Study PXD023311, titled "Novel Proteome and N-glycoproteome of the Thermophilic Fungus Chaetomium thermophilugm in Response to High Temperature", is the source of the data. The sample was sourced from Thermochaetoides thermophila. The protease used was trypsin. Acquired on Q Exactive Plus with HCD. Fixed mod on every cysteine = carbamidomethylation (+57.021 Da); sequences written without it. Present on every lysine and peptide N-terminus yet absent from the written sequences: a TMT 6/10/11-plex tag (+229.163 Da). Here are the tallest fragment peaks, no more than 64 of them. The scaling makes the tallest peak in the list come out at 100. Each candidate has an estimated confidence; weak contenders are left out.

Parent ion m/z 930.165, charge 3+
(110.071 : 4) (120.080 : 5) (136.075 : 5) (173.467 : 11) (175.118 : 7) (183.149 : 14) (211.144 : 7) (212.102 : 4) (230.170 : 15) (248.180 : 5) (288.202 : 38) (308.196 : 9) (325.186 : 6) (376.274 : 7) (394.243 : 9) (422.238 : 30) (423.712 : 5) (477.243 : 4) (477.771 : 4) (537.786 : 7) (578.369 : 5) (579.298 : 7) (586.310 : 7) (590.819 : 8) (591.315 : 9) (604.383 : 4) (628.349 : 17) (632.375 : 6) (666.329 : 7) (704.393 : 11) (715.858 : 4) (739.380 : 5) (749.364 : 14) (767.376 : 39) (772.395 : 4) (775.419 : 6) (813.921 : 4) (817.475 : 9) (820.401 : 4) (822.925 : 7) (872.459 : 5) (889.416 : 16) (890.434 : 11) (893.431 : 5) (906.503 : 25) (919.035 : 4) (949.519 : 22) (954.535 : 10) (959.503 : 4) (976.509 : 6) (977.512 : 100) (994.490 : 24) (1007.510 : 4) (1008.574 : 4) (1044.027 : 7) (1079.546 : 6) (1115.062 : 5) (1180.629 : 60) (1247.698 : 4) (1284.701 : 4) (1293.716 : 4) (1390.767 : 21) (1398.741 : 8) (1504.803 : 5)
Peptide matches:
1. GYESTPLPPLNPLPEHIITSDIR (prob. 90%)
Modifications: only the fixed ones | Formula: C124[13C]4H203N30[15N]O38 | Calculated mass: 2787.5010 Da | Explained intensity: 71% | Backbone bonds with an ion: 14 of 22 | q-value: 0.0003 | Taxon: Chaetomium thermophilum
Annotated peaks:
m/z 175.118: y1
m/z 288.202: y2
m/z 591.315: y5
m/z 704.393: y6
m/z 817.475: y7
m/z 954.535: y8
m/z 477.771: y8++
m/z 1180.629: y10
m/z 590.819: y10++
m/z 1293.716: y11
m/z 1390.767: y12
m/z 1504.803: y13
m/z 906.503: y16++
m/z 579.298: b3
m/z 666.329: b4
m/z 767.376: b5
m/z 977.512: b7
m/z 1284.701: b10
m/z 1398.741: b11
m/z 749.364: b5-H2O
m/z 959.503: b7-H2O
m/z 739.380: a5
m/z 949.519: a7
m/z 183.149: PL-CO internal
m/z 211.144: PL internal
m/z 212.102: NP internal
m/z 308.196: PLP internal
m/z 325.186: PLN internal
m/z 422.238: PPLN internal
m/z 477.243: LPEH internal
m/z 632.375: PLPPLN internal
m/z 110.071: imm H
m/z 136.075: imm Y
m/z 230.170: cleaved tag